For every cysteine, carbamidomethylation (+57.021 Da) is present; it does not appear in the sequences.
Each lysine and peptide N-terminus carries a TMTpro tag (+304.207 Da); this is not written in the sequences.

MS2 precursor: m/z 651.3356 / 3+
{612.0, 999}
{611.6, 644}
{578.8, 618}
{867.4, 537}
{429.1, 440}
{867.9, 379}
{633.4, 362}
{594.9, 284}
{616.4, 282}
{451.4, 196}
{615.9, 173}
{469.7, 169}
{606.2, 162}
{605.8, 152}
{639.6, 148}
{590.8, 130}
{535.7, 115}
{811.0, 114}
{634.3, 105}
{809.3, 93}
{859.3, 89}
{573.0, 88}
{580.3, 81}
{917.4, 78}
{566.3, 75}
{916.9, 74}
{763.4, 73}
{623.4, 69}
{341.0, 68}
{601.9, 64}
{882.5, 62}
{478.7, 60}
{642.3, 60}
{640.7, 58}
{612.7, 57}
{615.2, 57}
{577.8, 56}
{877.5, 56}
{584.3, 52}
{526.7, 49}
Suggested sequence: NCETFNPLGPWLVT (85%)
Elemental formula: C83[13C]7H135N19[15N]2O25S
Mass error: +0.8 ppm
Matched intensity: 13%
Measured neutral mass: 1950.985 Da
Termini: one end was not made by the enzyme
Matched peaks:
{612.0, 999} (?)
{611.6, 644} (?)
{578.8, 618} (?)
{867.4, 537} (b12++)
{429.1, 440} (?)
{867.9, 379} (?)
{633.4, 362} (?)
{594.9, 284} (?)
{616.4, 282} (?)
{451.4, 196} (?)
{615.9, 173} (?)
{469.7, 169} (?)
{606.2, 162} (?)
{605.8, 152} (?)
{639.6, 148} (?)
{590.8, 130} (?)
{535.7, 115} (?)
{811.0, 114} (b11++)
{634.3, 105} (?)
{809.3, 93} (b4)
{859.3, 89} (?)
{573.0, 88} (?)
{580.3, 81} (?)
{917.4, 78} (?)
{566.3, 75} (?)
{916.9, 74} (b13++)
{763.4, 73} (?)
{623.4, 69} (?)
{341.0, 68} (?)
{601.9, 64} (?)
{882.5, 62} (y8)
{478.7, 60} (?)
{642.3, 60} (?)
{640.7, 58} (?)
{612.7, 57} (?)
{615.2, 57} (y5)
{577.8, 56} (?)
{877.5, 56} (?)
{584.3, 52} (b7++)
{526.7, 49} (?)

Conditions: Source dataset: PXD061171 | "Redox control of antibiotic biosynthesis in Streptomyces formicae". Derived from Streptomyces formicae. The sample: material: whole-cell biomass; medium: SFM agar; time: 5 days growth. enzyme=trypsin. MS instrument: Orbitrap Eclipse | fragmentation: CID. Fragment tolerance: 0.5 m/z.